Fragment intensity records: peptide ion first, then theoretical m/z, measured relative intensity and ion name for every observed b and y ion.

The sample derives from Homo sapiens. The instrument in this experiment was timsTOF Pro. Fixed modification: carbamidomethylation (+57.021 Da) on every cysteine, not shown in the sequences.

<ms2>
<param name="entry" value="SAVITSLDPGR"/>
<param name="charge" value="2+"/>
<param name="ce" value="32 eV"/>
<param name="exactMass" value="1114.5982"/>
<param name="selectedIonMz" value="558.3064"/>
<Mz>745.384 644.336 559.309 329.193 557.304 858.468 444.220 371.229</Mz>
<height>100.0 91.7 85.4 73.4 59.5 49.4 43.7 25.3</height>
<label>"y7" "y6" "b6" "y3" "y5" "y8" "y4" "b4"</label>
</ms2>

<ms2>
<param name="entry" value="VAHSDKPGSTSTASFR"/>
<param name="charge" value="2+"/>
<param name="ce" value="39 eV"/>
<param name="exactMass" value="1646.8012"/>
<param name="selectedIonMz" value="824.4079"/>
<Mz>1010.490 409.219 638.326 308.172 769.384 510.231 1138.585 1067.512 480.257 879.432 395.204 913.437</Mz>
<height>100.0 86.8 82.7 71.9 71.9 71.1 69.4 68.6 57.0 52.9 50.4 34.7</height>
<label>"y10" "y3" "b6" "b3" "y7" "b5" "y11" "b11" "y4" "b9" "b4" "y9"</label>
</ms2>

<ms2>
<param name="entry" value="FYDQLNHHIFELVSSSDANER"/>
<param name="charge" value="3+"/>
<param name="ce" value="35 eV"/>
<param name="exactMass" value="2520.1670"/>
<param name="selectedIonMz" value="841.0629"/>
<Mz>865.365 528.238 584.780 828.912 1055.469 1077.517 964.433 918.410 1106.025 722.836 418.204 604.269 691.301 554.225 1048.511 1187.557 311.139 779.378 778.333 959.460 658.315 489.242 1206.560</Mz>
<height>100.0 73.6 62.9 61.2 60.1 55.6 52.2 51.7 50.0 46.1 45.5 45.5 42.7 41.6 41.6 41.0 40.5 37.1 36.0 33.7 30.9 29.8 27.5</height>
<label>"y8" "b8(2+)" "b9(2+)" "b13(2+)" "b8" "y10" "y9" "b7" "y19(2+)" "b11(2+)" "y3" "y5" "y6" "b4" "y18(2+)" "y20(2+)" "b2" "b12(2+)" "y7" "b16(2+)" "b10(2+)" "y4" "y11"</label>
</ms2>